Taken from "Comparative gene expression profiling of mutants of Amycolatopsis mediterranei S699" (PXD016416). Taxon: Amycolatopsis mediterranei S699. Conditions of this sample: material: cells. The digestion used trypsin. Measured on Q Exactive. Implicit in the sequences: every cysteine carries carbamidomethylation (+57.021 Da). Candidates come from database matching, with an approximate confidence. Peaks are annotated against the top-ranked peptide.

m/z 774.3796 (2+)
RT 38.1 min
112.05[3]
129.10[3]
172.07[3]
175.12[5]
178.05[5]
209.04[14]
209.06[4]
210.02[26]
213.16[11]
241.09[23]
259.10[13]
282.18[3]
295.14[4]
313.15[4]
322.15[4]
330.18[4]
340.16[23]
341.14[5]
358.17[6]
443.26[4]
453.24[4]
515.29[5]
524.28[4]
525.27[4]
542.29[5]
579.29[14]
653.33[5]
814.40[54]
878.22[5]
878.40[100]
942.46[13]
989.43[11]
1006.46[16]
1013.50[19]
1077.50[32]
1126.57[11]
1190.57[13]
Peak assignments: b2 172.07, y1 175.12, internal VL 213.16, b3-18 241.09, b3 259.10, internal QPS-18 295.14, internal QPS 313.15, a4 330.18, b4-18 340.16, b4-17 341.14, b4 358.17, b5-18 453.24, y5-64 515.29, b6-18 524.28, b6-17 525.27, b6 542.29, y5 579.29, b7-17 653.33, y8-64 814.40, y8 878.40, y9-64 942.46, y9-17 989.43, y9 1006.46, y10-64 1013.50, y10 1077.50, y11 1190.57
Sequence: GNSVLAQPSDSGM[Oxidation]IR
Confidence: high, 99%
Modifications: oxidation on M13
Chemical formula: C62H106N20O24S
Share of listed intensity explained: 83%
Cleavages seen: 8 of 14
Species: Amycolatopsis mediterranei
Order not fixed by the main ion series: G1-N2, P8-D10, S11-I14